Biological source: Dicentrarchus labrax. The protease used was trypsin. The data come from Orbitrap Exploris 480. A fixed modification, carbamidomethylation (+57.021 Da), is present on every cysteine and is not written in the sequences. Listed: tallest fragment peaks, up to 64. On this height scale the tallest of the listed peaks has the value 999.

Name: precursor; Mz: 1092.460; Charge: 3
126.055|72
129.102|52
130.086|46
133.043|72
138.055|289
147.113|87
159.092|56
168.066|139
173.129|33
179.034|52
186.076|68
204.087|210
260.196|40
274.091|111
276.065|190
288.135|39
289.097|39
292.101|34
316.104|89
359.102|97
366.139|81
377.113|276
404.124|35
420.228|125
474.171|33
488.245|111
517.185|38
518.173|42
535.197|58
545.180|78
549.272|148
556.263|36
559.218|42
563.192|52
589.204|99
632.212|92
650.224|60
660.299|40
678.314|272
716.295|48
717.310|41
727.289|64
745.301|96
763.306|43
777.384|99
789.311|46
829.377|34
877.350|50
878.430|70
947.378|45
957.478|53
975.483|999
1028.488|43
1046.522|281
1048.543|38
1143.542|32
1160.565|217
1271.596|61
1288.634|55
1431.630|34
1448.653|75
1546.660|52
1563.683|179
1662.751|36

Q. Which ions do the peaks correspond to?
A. 147.113 = y1, 260.196 = y2, 420.228 = y3, 549.272 = y4, 678.314 = y5, 777.384 = y6, 878.430 = y7, 975.483 = y8, 488.245 = y8++, 1046.522 = y9, 1160.565 = y10, 1288.634 = y11, 1448.653 = y12, 1563.683 = y13, 1662.751 = y14, 276.065 = b2, 377.113 = b3, 563.192 = b4, 650.224 = b5, 763.306 = b6, 877.350 = b7, 129.102 = y1-H2O, 130.086 = y1-NH3, 660.299 = y5-H2O, 957.478 = y8-H2O, 1143.542 = y10-NH3, 1271.596 = y11-NH3, 1431.630 = y12-NH3, 1546.660 = y13-NH3, 359.102 = b3-H2O, 545.180 = b4-H2O, 632.212 = b5-H2O, 745.301 = b6-H2O, 133.043 = a1, 535.197 = a4, 288.135 = TW internal, 289.097 = CQ internal, 404.124 = DCQ internal, 556.263 = PTVEE internal, 716.295 = PTVEEC internal, 159.092 = immonium W

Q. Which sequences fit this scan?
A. CDTWSINSM[Oxidation]GADGTTVDCQNAPTVEECLK (near certain)